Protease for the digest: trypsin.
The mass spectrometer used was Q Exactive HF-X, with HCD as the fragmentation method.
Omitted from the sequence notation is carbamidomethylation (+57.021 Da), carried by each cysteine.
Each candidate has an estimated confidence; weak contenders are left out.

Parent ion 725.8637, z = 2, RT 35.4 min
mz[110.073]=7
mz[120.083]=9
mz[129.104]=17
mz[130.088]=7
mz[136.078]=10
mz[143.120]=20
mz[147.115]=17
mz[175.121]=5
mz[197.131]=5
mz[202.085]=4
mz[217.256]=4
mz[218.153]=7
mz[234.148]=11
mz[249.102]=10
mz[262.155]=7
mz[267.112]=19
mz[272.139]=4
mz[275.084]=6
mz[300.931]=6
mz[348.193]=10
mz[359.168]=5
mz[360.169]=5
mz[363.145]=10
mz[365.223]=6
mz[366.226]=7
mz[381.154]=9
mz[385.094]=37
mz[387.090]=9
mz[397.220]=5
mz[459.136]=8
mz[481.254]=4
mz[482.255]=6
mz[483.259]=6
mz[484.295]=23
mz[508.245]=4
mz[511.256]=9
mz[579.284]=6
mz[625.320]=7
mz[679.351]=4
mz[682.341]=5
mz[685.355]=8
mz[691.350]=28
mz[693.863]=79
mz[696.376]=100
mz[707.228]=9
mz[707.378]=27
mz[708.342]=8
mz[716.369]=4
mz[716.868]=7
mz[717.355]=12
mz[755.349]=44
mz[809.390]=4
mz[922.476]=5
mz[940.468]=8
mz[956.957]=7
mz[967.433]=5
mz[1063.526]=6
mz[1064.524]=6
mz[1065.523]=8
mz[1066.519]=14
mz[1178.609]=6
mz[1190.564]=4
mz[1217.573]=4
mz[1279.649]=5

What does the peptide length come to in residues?
12 residues long.

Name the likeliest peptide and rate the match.
RDVLPDPM(ox)YNSK 99%

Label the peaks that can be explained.
y1-H2O = 129.104, y1-NH3 = 130.088, imm(Y) = 136.078, y1 = 147.115, y2 = 234.148, b2 = 272.139, y3 = 348.193, b7++ = 397.220, b4 = 484.295, y4 = 511.256, b6-NH3 = 679.351, y6-CH4SO = 691.350, parent-CH4SO++ = 693.863, b6 = 696.376, parent-NH3++ = 717.355, y6 = 755.349, b8 = 940.468, y8 = 967.433, b10 = 1217.573